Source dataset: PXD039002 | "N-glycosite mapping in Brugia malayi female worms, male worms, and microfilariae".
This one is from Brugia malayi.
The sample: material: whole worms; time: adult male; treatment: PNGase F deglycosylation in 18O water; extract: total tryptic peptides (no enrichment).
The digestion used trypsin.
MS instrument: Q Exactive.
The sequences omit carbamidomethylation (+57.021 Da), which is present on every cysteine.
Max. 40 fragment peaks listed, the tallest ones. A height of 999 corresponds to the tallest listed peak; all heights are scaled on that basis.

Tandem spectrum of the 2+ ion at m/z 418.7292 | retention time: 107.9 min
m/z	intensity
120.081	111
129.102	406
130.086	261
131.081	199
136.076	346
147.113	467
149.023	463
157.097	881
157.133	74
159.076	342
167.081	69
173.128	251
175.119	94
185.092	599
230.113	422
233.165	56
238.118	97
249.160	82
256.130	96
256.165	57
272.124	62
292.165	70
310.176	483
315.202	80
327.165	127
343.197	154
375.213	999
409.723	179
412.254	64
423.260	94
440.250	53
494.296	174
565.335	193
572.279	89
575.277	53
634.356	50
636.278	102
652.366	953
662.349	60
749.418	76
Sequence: SPSAALYK (firm, 99%)
Modified residues: none; Calculated monoisotopic mass: 835.4440 Da; Error: -0.1 ppm; Share of listed intensity explained: 83%; Backbone bonds with an ion: 7 of 7; Measured neutral mass: 835.444 Da; Residues the ladder does not order: none
Peak assignments:
129.102	y1-H2O
130.086	y1-NH3
131.081	internal SA-CO
136.076	Imm-Y
147.113	y1
157.097	a2
159.076	internal SA
167.081	b2-H2O
185.092	b2
230.113	internal SAA
238.118	internal PSA-H2O
256.130	internal PSA
256.165	internal AAL
272.124	b3
292.165	y2-H2O
310.176	y2
327.165	internal PSAA
343.197	internal SAAL
375.213	y7^2
409.723	parent-H2O^2
423.260	y3
440.250	internal PSAAL
494.296	y4
565.335	y5
634.356	y6-H2O
652.366	y6
749.418	y7